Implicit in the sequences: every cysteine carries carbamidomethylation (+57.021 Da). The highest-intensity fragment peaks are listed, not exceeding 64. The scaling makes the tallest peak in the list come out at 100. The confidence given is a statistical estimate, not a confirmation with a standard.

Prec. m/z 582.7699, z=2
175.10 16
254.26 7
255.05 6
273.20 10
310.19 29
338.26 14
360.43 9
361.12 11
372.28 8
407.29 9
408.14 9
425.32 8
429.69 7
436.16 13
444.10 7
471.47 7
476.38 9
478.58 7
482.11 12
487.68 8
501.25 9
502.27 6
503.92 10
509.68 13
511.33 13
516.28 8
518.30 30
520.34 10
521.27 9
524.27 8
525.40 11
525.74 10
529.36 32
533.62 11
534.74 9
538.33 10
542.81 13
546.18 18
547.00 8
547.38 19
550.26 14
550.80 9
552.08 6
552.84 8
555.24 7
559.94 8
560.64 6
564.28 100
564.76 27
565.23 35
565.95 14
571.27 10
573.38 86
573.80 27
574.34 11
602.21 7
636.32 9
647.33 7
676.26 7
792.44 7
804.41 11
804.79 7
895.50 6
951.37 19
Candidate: NVM[+15.9949]QM[+15.9949]PADVK
Probability: 0.99
Modified residues: oxidation on M3 and oxidation on M5; Intensity explained: 23%; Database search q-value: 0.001; Organism: Prymnesium parvum; Neutral mass: 1163.525 Da; Residues the ladder does not order: M3-Q4, P6-K10
Peak annotations: 529.36 y5, 676.26 y6, 951.37 y8, 476.38 y8++, 525.74 y9++, 636.32 b5, 511.33 y5-H2O, 361.12 b3 or y3, 804.41 y7 or b7, 573.38 prec-H2O++

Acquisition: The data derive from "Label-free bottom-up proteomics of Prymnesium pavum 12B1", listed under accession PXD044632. The origin of the sample is Prymnesium parvum. The sample: strain: 12B1; material: lyophilized cell pellet; extract: tryptic peptides (urea/SDS lysate). Proteins were digested with trypsin. Fragmentation: CID; instrument: Orbitrap Fusion. Fragment masses are of low resolution, good to about 0.5 m/z.